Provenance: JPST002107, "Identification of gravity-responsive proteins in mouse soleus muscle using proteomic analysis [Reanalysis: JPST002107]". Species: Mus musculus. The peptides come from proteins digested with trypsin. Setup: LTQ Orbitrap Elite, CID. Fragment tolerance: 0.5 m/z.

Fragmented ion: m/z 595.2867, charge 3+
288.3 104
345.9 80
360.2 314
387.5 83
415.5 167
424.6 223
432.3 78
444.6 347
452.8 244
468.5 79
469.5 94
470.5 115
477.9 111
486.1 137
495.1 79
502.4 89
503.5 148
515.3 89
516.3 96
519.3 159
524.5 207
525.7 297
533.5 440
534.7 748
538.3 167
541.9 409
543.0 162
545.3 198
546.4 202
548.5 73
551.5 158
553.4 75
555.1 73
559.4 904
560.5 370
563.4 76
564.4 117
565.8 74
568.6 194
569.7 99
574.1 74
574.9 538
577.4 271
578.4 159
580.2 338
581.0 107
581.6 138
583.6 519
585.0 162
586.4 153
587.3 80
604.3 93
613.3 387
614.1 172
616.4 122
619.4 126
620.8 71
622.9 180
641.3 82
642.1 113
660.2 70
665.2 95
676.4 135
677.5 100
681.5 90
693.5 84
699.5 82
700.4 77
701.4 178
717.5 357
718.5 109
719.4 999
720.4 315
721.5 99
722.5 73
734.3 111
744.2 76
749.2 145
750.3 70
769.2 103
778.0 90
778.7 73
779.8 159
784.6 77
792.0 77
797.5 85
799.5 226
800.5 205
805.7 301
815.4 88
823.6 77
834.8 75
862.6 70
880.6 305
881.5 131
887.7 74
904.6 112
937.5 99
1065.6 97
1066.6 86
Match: GEMK(+57.02)ITYGQC(+57.02)GDVLR
Chance of being right: 65%
Also possible: (+57.02)-GEMKITYGQC(+57.02)GDVLR 15%
Precursor neutral mass: 1782.838 Da
Matched peaks for the first candidate: {"y_2": 288.3, "y_3": 387.5, "y_4": 502.4, "y_5": 559.4, "y_6": 719.4, "y_6++": 360.2, "y_7++": 424.6, "y_8": 904.6, "y_8++": 452.8, "y_9++": 534.7, "y_10++": 585.0, "y_12++": 734.3, "y_13++": 799.5, "b_5": 616.4, "b_6": 717.5, "b_7": 880.6, "b_8": 937.5, "b_8++": 469.5, "b_9": 1065.6, "b_10++": 613.3, "b_13++": 749.2, "b_14++": 805.7, "y_6-H2O": 701.4, "b_9++ or y_13+++": 533.5, "b_12++ or b_6-H2O": 699.5, "y_5 M+1": 560.5, "b_6 M+1": 718.5, "y_6 M+1": 720.4, "b_7 M+1": 881.5}